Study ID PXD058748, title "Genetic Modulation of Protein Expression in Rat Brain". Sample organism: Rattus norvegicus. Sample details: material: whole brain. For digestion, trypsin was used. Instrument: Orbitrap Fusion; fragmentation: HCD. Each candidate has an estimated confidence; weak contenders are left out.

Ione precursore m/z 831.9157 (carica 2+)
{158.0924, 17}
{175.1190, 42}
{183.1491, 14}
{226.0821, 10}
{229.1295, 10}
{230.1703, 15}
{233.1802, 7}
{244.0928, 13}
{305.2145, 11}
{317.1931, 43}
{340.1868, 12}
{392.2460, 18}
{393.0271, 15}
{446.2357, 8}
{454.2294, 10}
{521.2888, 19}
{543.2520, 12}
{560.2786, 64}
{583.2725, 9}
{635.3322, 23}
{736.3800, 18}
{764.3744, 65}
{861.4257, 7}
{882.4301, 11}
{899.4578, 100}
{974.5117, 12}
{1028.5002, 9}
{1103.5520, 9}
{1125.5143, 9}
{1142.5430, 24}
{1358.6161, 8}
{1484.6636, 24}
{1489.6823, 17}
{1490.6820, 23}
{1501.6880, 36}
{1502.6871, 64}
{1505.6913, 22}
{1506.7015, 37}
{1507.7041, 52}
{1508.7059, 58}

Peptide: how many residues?
Residue count: 12.

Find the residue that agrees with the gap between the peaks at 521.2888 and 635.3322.
The difference is 114.0434, which corresponds to asparagine (N), residue mass 114.0429.

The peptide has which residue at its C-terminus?
Arginine, R.

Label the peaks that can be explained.
175.1190 [y_1], 317.1931 [y_3], 446.2357 [y_4], 560.2786 [y_5], 899.4578 [y_8], 1028.5002 [y_9], 1142.5430 [y_10], 392.2460 [b_1], 521.2888 [b_2], 635.3322 [b_3], 764.3744 [b_4], 861.4257 [b_5], 974.5117 [b_6], 1103.5520 [b_7], 158.0924 [y_1-17], 229.1295 [y_2-17], 543.2520 [y_5-17], 882.4301 [y_8-17], 1125.5143 [y_10-17], 736.3800 [a_4], 226.0821 [int EN-18], 244.0928 [int EN], 340.1868 [int EPI], 454.2294 [int NEPI], 583.2725 [int PIENE], 305.2145 [whole tag]

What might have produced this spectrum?
(+304.21)-SENEPIENEAAR
Estimated probability: 99%
Competing matches: none in contention

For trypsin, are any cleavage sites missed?
Count: 0.

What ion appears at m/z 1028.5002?
Identity of m/z 1028.5002: y_9 - the last 9 residues (EPIENEAAR), charge 1+.

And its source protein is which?
Succinate--CoA ligase [GDP-forming] subunit beta, mitochondrial (Suclg2, A0A8I6AHY6), residues 290 to 301.

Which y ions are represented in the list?
y1, y3, y4, y5, y8, y9 and y10.